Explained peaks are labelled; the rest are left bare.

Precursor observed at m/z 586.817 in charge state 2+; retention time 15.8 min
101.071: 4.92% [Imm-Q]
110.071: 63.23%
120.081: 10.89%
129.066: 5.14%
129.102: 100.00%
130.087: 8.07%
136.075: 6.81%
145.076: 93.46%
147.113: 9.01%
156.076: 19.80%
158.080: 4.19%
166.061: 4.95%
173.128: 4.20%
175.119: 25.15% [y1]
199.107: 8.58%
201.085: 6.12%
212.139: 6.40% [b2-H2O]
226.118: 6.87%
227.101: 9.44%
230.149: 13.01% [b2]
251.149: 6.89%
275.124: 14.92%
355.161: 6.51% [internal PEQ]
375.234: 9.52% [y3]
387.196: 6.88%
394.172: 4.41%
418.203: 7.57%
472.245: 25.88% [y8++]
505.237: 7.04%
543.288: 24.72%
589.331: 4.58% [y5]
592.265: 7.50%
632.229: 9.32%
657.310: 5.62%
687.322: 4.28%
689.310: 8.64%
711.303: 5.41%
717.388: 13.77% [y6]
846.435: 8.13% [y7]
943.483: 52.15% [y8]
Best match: TKPEQVDTVR, 99%
Monoisotopic mass: 1171.6197 Da
Observed mass: 1171.619 Da

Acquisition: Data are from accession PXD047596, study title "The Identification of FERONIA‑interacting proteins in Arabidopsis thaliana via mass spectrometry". The analysed material came from Arabidopsis thaliana. The protease used was trypsin. MS2 spectra: HCD, acquired on Q Exactive HF-X.